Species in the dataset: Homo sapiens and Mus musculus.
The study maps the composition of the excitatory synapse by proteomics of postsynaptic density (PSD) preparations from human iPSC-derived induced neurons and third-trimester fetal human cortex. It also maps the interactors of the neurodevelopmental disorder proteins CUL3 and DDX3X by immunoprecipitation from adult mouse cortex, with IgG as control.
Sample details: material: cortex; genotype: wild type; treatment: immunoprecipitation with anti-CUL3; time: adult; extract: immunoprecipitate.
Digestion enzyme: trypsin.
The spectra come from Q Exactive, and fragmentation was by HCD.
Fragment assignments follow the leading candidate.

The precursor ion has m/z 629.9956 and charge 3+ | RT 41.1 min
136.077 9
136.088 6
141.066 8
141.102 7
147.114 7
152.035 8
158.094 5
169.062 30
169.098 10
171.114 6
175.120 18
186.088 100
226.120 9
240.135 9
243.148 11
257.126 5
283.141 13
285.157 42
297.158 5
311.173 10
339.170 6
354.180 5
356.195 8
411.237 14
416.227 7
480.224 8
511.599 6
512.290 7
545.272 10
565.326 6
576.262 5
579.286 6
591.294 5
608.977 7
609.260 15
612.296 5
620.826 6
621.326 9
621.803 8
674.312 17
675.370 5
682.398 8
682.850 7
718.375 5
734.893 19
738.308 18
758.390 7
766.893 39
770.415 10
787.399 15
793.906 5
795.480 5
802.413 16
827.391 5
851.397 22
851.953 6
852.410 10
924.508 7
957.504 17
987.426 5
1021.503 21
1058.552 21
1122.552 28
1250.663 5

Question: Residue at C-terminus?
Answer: Arginine (R)

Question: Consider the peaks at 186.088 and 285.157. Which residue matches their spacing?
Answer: Peak-to-peak difference 99.069; matches valine (V), residue mass 99.068.

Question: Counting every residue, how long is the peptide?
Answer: Peptide length = 18 residues.

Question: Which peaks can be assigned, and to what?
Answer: 175.120 y1+; 480.224 y4+; 738.308 y6+; 851.397 y7+; 1021.503 y9+; 1122.552 y10+; 682.850 y12++; 718.375 y13++; 766.893 y14++; 802.413 y15++; 851.953 y16++; 186.088 b2+; 285.157 b3+; 356.195 b4+; 416.227 y4-CH4SO+; 545.272 y5-CH4SO+; 674.312 y6-CH4SO+; 787.399 y7-CH4SO+; 957.504 y9-CH4SO+; 1058.552 y10-CH4SO+; 734.893 y14-CH4SO++; 758.390 y14-NH3++; 770.415 y15-CH4SO++; 793.906 y15-NH3++; 169.062 b2-NH3+; 339.170 b4-NH3+; 158.094 a2+; 141.102 AP-CO internal; 169.098 AP internal; 171.114 VA internal; 240.135 APA internal; 243.148 NK internal; 283.141 PAN internal; 354.180 APAN internal; 411.237 PANK internal

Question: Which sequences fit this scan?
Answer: GQVAPANKTGILEESM[Oxidation]AR (99%)

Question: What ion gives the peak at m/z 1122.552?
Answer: Peak m/z 1122.552 -> y10+: the last 10 residues (TGILEESMAR), charge 1+.

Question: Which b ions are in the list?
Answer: b2, b3 and b4.